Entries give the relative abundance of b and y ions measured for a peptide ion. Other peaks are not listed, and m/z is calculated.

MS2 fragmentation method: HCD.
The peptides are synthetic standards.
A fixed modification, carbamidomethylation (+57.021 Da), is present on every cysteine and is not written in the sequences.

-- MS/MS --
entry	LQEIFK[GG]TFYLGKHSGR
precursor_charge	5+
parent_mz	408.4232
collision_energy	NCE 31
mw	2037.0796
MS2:
{175.12, 8} y1+
{228.62, 42} y4++
{232.14, 7} y2+
{242.15, 46} b2+
{252.15, 2} y7+++
{292.67, 11} y5++
{306.50, 4} y8+++
{319.17, 51} y3+
{321.18, 67} y6++
{355.53, 2} y9+++
{371.19, 53} b3+
{377.72, 93} y7++
{389.21, 4} y10+++
{456.23, 100} y4+
{459.25, 84} y8++
{469.92, 4} y11+++
{484.28, 16} b4+
{518.94, 2} y12+++
{532.79, 39} y9++
{561.30, 4} b8++
{583.31, 40} y10++
{584.33, 19} y5+
{599.65, 2} y14+++
{631.34, 5} b5+
{641.35, 74} y6+
{642.34, 24} y15+++
{704.38, 2} y11++
{754.43, 24} y7+
{917.50, 11} y8+
{974.53, 2} b7+
{1064.56, 3} y9+
{1165.61, 2} y10+

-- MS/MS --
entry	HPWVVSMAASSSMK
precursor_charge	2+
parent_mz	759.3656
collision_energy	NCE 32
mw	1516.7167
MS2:
{147.11, 13} y1+
{235.12, 100} b2+
{278.15, 12} y2+
{365.19, 11} y3+
{419.21, 2} b7++
{421.20, 4} b3+
{452.22, 10} y4+
{454.73, 5} b8++
{490.24, 3} b9++
{520.27, 4} b4+
{539.25, 17} y5+
{610.29, 12} y6+
{619.34, 4} b5+
{681.32, 12} y7+
{690.84, 15} y13++
{706.37, 2} b6+
{812.36, 10} y8+
{837.41, 2} b7+
{899.40, 34} y9+
{908.44, 4} b8+
{979.48, 4} b9+
{998.46, 40} y10+
{1097.53, 41} y11+
{1240.58, 1} b12+
{1283.61, 40} y12+
{1371.62, 3} b13+
{1380.67, 17} y13+

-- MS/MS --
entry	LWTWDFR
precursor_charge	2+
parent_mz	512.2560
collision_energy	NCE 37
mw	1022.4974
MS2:
{175.12, 13} y1+
{300.17, 9} b2+
{322.19, 100} y2+
{437.21, 9} y3+
{623.29, 13} y4+
{724.34, 62} y5+
{910.42, 13} y6+

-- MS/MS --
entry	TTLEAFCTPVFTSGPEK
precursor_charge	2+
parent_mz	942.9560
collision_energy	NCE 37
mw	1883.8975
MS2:
{147.11, 12} y1+
{203.10, 40} b2+
{276.16, 3} y2+
{316.19, 10} b3+
{373.21, 42} y3+
{430.23, 78} y4+
{481.25, 2} y9++
{516.27, 10} b5+
{517.26, 83} y5+
{618.31, 73} y6+
{765.38, 75} y7+
{864.45, 7} y8+
{961.50, 100} y9+
{1062.55, 30} y10+
{1222.58, 29} y11+
{1369.65, 17} y12+
{1440.68, 12} y13+

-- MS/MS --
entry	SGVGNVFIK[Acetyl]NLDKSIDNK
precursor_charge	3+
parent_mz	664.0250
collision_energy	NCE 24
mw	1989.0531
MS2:
{145.06, 3} b2+
{244.13, 7} b3+
{261.16, 8} y2+
{301.15, 3} b4+
{376.18, 1} y3+
{415.19, 2} b5+
{514.26, 5} b6+
{523.78, 1} y9++
{576.30, 2} y5+
{608.83, 9} y10++
{665.37, 11} y11++
{704.39, 2} y6+
{738.91, 69} y12++
{788.44, 20} y13++
{819.42, 1} y7+
{845.46, 19} y14++
{865.46, 8} b16++
{873.97, 100} y15++
{923.51, 9} y16++
{952.02, 3} y17++
{1046.55, 2} y9+
{1216.65, 3} y10+

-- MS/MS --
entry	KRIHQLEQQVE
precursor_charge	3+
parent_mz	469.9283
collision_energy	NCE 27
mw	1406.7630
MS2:
{148.06, 38} y1+
{247.13, 10} y2+
{388.75, 3} b6++
{453.27, 11} b7++
{517.30, 41} b8++
{535.35, 2} b4+
{581.33, 100} b9++
{630.86, 27} b10++
{663.40, 1} b5+
{776.49, 1} b6+
{905.53, 1} b7+

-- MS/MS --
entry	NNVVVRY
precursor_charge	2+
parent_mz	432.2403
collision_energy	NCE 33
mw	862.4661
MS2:
{182.08, 4} y1+
{229.09, 40} b2+
{328.16, 11} b3+
{338.18, 14} y2+
{437.25, 63} y3+
{536.32, 100} y4+
{635.39, 43} y5+
{749.43, 6} y6+

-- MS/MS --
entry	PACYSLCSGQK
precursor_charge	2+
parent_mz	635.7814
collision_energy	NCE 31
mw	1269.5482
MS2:
{147.11, 30} y1+
{169.10, 67} b2+
{275.17, 5} y2+
{329.13, 66} b3+
{332.19, 13} y3+
{419.22, 25} y4+
{471.72, 2} y8++
{492.19, 11} b4+
{551.74, 12} y9++
{579.26, 45} y5+
{692.34, 28} y6+
{779.37, 80} y7+
{852.34, 3} b7+
{942.43, 100} y8+
{1102.47, 99} y9+
{1173.50, 68} y10+

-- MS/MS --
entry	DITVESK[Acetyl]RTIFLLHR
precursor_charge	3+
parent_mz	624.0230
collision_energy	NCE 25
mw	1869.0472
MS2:
{229.12, 12} b2+
{330.17, 8} b3+
{343.21, 2} y5++
{425.26, 2} y3+
{536.79, 4} b9++
{538.35, 2} y4+
{613.38, 3} y9++
{656.90, 15} y10++
{685.41, 14} y5+
{721.42, 47} y11++
{770.95, 32} y12++
{821.48, 100} y13++
{971.52, 1} b8+
{1072.56, 1} b9+
{1185.65, 2} b10+

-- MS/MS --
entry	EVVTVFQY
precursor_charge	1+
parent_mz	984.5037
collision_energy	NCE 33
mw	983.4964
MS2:
{182.08, 9} y1+
{229.12, 100} b2+
{310.14, 21} y2+
{328.19, 67} b3+
{429.23, 91} b4+
{457.21, 24} y3+
{528.30, 24} b5+
{675.37, 9} b6+
{803.43, 9} b7+

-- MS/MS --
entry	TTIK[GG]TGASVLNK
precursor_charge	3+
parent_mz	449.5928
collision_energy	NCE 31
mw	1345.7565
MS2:
{131.08, 5} y2++
{147.11, 64} y1+
{203.10, 77} b2+
{237.16, 3} y4++
{261.16, 89} y2+
{279.67, 5} b4++
{280.67, 4} y5++
{316.19, 6} y6++
{358.70, 4} b6++
{374.24, 99} y3+
{394.22, 3} b7++
{473.31, 40} y4+
{516.30, 41} y9++
{558.32, 10} b4+
{560.34, 100} y5+
{572.84, 33} y10++
{623.36, 8} y11++
{631.38, 30} y6+
{659.37, 8} b5+
{688.40, 69} y7+
{716.39, 6} b6+
{789.45, 82} y8+
{874.46, 4} b8+
{1031.58, 9} y9+

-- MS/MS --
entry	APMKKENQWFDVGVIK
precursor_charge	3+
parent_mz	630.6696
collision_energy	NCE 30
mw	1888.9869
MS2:
{147.11, 20} y1+
{169.10, 8} b2+
{260.20, 15} y2+
{416.29, 5} y4+
{482.27, 2} y8++
{515.36, 9} y5+
{557.28, 6} b9++
{630.38, 100} y6+
{688.33, 5} b11++
{766.37, 9} b13++
{777.45, 13} y7+
{795.94, 12} y13++
{799.41, 3} b7+
{815.91, 6} b14++
{861.46, 14} y14++
{909.98, 8} y15++
{927.47, 4} b8+
{963.53, 10} y8+

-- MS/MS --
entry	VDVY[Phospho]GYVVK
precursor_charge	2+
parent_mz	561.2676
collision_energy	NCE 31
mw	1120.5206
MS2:
{147.11, 24} y1+
{215.10, 59} b2+
{246.18, 24} y2+
{314.17, 8} b3+
{345.25, 14} y3+
{454.22, 62} y7++
{508.31, 5} y4+
{511.73, 15} y8++
{557.20, 4} b4+
{565.33, 38} y5+
{614.22, 2} b5+
{777.29, 16} b6+
{808.36, 100} y6+
{876.35, 6} b7+
{907.43, 79} y7+
{1022.46, 98} y8+